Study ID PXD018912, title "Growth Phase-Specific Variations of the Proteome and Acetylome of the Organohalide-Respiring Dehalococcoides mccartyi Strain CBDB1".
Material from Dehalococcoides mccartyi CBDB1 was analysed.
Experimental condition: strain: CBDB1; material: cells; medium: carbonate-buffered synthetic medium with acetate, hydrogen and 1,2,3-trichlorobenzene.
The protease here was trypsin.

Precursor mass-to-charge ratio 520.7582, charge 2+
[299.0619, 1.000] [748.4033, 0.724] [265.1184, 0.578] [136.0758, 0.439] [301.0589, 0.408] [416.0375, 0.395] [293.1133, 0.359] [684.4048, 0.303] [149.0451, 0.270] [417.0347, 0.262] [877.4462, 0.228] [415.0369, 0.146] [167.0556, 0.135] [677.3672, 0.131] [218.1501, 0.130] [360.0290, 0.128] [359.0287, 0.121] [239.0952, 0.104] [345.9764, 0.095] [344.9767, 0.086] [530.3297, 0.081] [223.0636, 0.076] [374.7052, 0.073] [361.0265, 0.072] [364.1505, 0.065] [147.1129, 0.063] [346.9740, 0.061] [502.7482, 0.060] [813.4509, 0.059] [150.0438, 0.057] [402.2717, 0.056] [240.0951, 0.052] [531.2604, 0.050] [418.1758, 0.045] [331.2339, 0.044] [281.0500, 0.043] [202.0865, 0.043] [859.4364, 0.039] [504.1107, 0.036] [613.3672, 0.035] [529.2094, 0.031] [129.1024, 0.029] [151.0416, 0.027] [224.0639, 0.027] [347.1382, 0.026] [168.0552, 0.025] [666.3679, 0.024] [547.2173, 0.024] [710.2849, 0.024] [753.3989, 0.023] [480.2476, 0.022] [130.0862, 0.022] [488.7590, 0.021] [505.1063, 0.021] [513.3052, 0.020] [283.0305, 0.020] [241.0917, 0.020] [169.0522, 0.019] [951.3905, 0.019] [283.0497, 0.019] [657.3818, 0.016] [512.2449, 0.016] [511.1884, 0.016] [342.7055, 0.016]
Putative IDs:
1. YEAM[Oxidation]QAIAK (0.99)
Mods: oxidation on M4 | Molecular formula: C45H73N11O15S | Theoretical neutral mass: 1039.5008 Da | Precursor error: +1.0 ppm | Explained intensity: 47% | Cleavages seen: 8 of 8 | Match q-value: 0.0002 | From protein: glutamine synthetase (glnA, A0A916NW37) | Protein positions: 188-196 | Species: Dehalococcoides mccartyi | Observed mass: 1039.502 Da | Residues the ladder does not order: none
Peak labels:
129.1024: y1-H2O
130.0862: y1-NH3
136.0758: immonium Y
147.1129: y1
218.1501: y2
265.1184: a2
293.1133: b2
331.2339: y3
342.7055: y7-CH4SO++
347.1382: internal AM[Oxidation]Q
364.1505: b3
374.7052: y7++
402.2717: y4
418.1758: internal AM[Oxidation]QA
488.7590: precursor-CH4SO++
511.1884: b4
512.2449: precursor-NH3++
513.3052: y5-NH3
530.3297: y5
613.3672: y6-CH4SO
677.3672: y6
684.4048: y7-CH4SO
710.2849: b6
748.4033: y7
813.4509: y8-CH4SO
859.4364: y8-H2O
877.4462: y8